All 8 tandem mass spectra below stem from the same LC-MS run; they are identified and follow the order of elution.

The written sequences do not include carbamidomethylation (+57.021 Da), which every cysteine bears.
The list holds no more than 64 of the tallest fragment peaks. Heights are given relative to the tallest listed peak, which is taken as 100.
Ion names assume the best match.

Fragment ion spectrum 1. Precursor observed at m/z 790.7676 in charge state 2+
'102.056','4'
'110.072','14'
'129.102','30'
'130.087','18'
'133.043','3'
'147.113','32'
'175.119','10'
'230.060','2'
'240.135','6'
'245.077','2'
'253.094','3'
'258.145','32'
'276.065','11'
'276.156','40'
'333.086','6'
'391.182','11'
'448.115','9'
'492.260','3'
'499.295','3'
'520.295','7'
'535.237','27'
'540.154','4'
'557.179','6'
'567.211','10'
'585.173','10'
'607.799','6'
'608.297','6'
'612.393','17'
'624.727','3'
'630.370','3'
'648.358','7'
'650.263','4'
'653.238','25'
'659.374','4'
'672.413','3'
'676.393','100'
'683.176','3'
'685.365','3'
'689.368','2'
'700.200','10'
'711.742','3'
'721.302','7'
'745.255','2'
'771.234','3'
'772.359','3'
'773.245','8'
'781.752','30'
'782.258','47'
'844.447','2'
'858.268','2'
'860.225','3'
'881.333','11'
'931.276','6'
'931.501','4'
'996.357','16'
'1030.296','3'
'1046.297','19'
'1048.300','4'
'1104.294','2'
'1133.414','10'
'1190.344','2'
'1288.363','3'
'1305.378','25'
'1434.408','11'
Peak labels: y1 147.11; y2 276.16; y3 391.18; y5 535.24; y6 650.26; y7 721.30; y8 881.33; y9 996.36; y10 1133.41; y10²⁺ 567.21; y11²⁺ 624.73; y12²⁺ 653.24; b2 276.07; b3 333.09; b4 448.12; b5 585.17; b6 700.20; b7 860.23; b8 931.28; b9 1046.30; b11 1190.34; b12 1305.38; b13 1434.41; y1-H2O 129.10; y1-NH3 130.09; y2-H2O 258.15; a1 133.04; a5 557.18; precursor-H2O²⁺ 781.75; precursor-NH3²⁺ 782.26; internal DE 245.08; internal DH 253.09; E immonium 102.06; H immonium 110.07
Top hit: CDGDHDCADGSDEK - 0.99

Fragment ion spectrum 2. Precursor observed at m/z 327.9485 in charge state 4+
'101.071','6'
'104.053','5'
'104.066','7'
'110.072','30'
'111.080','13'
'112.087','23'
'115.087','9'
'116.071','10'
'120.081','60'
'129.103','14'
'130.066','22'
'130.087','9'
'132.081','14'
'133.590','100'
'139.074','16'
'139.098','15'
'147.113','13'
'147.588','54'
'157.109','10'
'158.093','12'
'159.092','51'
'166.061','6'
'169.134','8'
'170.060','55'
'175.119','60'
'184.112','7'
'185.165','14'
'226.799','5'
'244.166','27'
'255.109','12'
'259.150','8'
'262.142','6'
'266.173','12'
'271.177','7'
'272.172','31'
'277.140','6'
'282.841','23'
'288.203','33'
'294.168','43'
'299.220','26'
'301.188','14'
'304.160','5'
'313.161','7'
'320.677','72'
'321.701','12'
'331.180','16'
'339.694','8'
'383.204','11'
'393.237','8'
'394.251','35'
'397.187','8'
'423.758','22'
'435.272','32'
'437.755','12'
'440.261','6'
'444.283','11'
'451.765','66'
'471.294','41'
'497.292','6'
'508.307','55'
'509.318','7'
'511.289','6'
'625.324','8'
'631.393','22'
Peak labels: y1 175.12; y2 288.20; y3 435.27; y5 631.39; y6²⁺ 394.25; y7²⁺ 451.77; y8²⁺ 508.31; b2 294.17; b2²⁺ 147.59; b5²⁺ 339.69; b5³⁺ 226.80; b6³⁺ 259.15; b7²⁺ 437.76; b8²⁺ 511.29; y1-H2O 157.11; y1-NH3 158.09; y2-NH3 271.18; b2-NH3 277.14; b2-NH3²⁺ 139.07; b5-NH3²⁺ 331.18; a2 266.17; H immonium 110.07; R-NH3 immonium 112.09; F immonium 120.08
Top hit: RHLDRPVFLR - 0.99

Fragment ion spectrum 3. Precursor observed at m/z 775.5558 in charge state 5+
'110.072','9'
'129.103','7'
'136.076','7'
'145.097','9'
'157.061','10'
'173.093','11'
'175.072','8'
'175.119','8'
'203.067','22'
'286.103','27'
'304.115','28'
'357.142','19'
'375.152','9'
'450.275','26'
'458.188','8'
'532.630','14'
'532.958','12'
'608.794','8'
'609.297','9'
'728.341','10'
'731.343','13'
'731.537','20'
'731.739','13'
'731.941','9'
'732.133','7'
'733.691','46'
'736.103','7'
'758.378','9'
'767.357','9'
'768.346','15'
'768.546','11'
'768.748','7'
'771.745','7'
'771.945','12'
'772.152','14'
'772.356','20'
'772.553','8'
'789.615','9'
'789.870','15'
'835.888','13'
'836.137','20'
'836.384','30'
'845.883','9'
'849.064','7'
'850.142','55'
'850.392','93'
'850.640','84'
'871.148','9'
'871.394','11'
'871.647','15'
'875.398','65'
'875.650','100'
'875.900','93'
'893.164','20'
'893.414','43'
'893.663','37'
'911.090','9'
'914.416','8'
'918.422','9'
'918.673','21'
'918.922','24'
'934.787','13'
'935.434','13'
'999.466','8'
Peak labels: y1 175.12; y7²⁺ 450.28; y13³⁺ 532.63; y19³⁺ 733.69; y24³⁺ 911.09; y25³⁺ 934.79; y27³⁺ 999.47; b2 203.07; b3 304.12; b4 375.15; b3-H2O 286.10; b4-H2O 357.14; b5-H2O 458.19; a2 175.07; precursor-H2O⁵⁺ 771.75; precursor-NH3⁵⁺ 771.95; H immonium 110.07; precursor-NH3⁵⁺ 13C 772.15; precursor-NH3⁵⁺ 13C2 772.36; precursor-NH3⁵⁺ 13C3 772.55
Top hit: SDTATGGESAGHATSSQEPSGCSDQRPAEDLNIRVER isolated at M+1 - 0.85

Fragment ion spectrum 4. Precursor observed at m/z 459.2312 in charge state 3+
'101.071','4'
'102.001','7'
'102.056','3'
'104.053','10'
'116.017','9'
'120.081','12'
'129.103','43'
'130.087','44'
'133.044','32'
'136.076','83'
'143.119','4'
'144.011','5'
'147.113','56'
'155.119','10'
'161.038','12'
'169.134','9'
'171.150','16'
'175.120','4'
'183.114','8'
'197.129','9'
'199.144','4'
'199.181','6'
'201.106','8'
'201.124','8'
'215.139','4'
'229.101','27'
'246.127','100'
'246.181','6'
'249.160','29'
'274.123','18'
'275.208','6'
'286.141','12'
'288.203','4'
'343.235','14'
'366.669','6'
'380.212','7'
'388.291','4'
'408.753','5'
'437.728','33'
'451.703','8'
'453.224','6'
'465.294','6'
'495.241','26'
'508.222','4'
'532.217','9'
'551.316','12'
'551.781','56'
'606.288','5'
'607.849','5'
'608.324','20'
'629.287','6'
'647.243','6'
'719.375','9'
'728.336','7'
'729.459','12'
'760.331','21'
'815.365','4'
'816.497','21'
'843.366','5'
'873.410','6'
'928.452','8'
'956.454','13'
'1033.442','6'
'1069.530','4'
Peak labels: y1 147.11; y2 246.18; y3 343.24; y6²⁺ 380.21; y7²⁺ 437.73; y8²⁺ 495.24; y9²⁺ 551.78; y10²⁺ 608.32; b2 274.12; b7²⁺ 451.70; b8 1033.44; y1-H2O 129.10; y1-NH3 130.09; b8-H2O²⁺ 508.22; b10-H2O²⁺ 606.29; a1 133.04; a2 246.13; precursor-H2O³⁺ 453.22; internal PV-CO 169.13; internal PV 197.13; internal MP-CO 201.11; internal MP 229.10; internal DREM 532.22; E immonium 102.06; M immonium 104.05
Top hit: CLIDDREMPVK - 0.99

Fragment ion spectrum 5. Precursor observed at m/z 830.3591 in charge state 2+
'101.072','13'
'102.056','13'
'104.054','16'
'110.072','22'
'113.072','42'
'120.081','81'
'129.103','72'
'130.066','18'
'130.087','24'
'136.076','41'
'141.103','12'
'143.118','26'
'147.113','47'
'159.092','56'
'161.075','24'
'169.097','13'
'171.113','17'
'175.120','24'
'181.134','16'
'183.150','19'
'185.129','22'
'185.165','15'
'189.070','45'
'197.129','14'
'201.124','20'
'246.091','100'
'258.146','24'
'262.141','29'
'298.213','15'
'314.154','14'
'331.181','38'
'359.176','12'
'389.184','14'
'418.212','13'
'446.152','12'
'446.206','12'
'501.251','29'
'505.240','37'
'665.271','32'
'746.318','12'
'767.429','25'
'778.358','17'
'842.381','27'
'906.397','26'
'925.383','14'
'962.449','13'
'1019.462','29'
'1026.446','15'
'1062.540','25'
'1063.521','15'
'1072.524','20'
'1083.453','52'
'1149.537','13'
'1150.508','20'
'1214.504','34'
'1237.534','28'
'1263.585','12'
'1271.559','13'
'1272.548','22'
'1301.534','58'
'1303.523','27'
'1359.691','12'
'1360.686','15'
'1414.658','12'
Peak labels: y1 147.11; y2 262.14; y4 505.24; y5 665.27; y6 778.36; y7 925.38; y8 1026.45; y9 1083.45; y10 1214.50; y11 1301.53; b2 189.07; b3 246.09; b4 359.18; b5 446.21; y1-H2O 129.10; y1-NH3 130.09; y9-CH4SO 1019.46; y10-CH4SO 1150.51; y11-CH4SO 1237.53; a2 161.08; a4 331.18; a5 418.21; internal GLS 258.15; internal MGLS 389.18; M immonium 104.05; W immonium 159.09
Top hit: GMGLSMGTM[Oxidation]ICGWDK - 0.99

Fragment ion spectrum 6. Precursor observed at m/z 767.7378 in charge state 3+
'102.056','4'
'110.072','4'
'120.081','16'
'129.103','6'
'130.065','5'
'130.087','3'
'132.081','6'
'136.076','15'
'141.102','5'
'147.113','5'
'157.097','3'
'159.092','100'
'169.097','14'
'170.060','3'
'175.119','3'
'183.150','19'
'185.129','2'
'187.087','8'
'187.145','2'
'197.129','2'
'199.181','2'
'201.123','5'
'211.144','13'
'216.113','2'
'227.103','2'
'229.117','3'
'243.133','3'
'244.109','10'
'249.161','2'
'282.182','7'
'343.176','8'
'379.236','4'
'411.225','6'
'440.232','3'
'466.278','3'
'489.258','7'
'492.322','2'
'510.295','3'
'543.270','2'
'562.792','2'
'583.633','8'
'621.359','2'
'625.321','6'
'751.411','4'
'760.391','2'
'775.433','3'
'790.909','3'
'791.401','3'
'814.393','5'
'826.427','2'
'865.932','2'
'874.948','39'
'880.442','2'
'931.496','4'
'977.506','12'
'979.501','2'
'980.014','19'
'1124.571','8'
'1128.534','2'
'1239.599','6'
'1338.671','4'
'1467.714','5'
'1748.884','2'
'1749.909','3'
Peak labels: y1 147.11; y3 466.28; y6 751.41; y8 977.51; y8²⁺ 489.26; y9 1124.57; y9²⁺ 562.79; y10 1239.60; y11 1338.67; y12 1467.71; y13²⁺ 790.91; y14²⁺ 826.43; y15 1748.88; y15²⁺ 874.95; y16²⁺ 931.50; y17²⁺ 980.01; b2 157.10; b3 343.18; b4 440.23; y1-NH3 130.09; a2 129.10; internal PA-CO 141.10; internal PA 169.10; internal PL-CO 183.15; internal AI 185.13; internal EV-CO 201.12; internal PL 211.14; internal GW-CO 216.11; internal PE 227.10; internal EV 229.12; internal IE 243.13; internal GW 244.11; internal LPA 282.18; internal PLPA 379.24; internal PAIE 411.23; internal PLPAI 492.32; internal PAIEV 510.30; internal PLPAIE 621.36; internal PAIEVD 625.32; E immonium 102.06; F immonium 120.08; Y immonium 136.08; W immonium 159.09
Top hit: VGWPLPAIEVDFPEGIDRYK - 0.99

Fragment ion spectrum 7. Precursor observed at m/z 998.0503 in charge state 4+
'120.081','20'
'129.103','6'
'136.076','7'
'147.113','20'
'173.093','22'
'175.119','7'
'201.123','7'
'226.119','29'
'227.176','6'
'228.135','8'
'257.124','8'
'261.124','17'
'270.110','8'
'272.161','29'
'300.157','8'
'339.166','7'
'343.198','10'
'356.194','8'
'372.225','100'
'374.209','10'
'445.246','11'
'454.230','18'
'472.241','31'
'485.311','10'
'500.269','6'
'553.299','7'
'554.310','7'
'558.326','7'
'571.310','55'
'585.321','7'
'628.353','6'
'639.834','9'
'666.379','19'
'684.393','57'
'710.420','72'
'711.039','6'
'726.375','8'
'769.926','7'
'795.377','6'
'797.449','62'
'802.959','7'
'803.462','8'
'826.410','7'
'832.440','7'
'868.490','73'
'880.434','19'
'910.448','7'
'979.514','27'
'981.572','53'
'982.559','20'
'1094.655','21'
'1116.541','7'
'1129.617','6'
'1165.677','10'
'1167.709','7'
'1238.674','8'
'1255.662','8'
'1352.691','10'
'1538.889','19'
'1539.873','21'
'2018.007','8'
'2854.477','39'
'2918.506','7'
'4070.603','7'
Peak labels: y1 147.11; y3 372.23; y4 485.31; y7 710.42; y8 797.45; y9 868.49; y10 981.57; y11 1094.66; y15 1538.89; b2 173.09; b3 272.16; b4 343.20; b5 472.24; b6 571.31; b7 684.39; y1-H2O 129.10; b5-H2O 454.23; b6-H2O 553.30; b7-H2O 666.38; internal TV 201.12; internal PQ 226.12; internal LL 227.18; internal VQ 228.14; internal QQ 257.12; internal PY 261.12; internal VAE 300.16; internal VQQ 356.19; internal PYL 374.21; internal APYL 445.25; internal PYLAL 558.33; Y immonium 136.08
Top hit: TAVAEVLPEAESVLATVQQVGADTAPYLALLASPGALPQK - 0.90

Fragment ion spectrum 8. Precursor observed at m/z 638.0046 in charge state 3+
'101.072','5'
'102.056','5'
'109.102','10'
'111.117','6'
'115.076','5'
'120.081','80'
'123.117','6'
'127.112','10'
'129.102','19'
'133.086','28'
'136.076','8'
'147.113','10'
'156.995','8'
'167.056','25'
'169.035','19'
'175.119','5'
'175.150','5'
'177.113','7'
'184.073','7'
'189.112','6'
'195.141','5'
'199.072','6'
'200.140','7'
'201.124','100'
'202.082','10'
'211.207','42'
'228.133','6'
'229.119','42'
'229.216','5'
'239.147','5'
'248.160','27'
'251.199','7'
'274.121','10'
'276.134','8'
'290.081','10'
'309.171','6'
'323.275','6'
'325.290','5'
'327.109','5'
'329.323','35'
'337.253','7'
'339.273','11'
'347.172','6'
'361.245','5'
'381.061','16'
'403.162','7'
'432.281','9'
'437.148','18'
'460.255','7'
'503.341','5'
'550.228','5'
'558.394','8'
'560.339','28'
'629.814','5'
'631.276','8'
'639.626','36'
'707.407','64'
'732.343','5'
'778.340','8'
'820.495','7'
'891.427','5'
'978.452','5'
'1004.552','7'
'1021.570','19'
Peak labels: y1 147.11; y2 248.16; y3 361.25; y4 432.28; y5 560.34; y6 707.41; y7 820.50; y9 1021.57; b2 229.12; b5 631.28; b6 778.34; b7 891.43; b8 978.45; y1-H2O 129.10; y9-NH3 1004.55; a2 201.12; internal SN-H2O 184.07; internal NI-CO 200.14; internal SN 202.08; internal NI 228.13; internal LC 274.12; internal FQ 276.13; internal CE 290.08; internal FQA 347.17; internal LCE 403.16; internal CEF 437.15; internal IFQA 460.26; Q immonium 101.07; E immonium 102.06; F immonium 120.08
Top hit: DILCEFLSNIFQALTK - 0.99

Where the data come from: Origin (species): Homo sapiens. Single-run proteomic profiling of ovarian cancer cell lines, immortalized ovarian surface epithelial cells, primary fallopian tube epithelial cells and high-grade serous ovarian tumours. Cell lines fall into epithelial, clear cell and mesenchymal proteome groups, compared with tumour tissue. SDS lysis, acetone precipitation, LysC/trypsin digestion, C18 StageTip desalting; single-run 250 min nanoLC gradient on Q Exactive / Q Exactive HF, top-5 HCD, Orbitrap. The sample: material: cell line; strain: TOV112D. Cleavage enzyme: trypsin. Tandem mass spectra were obtained by HCD.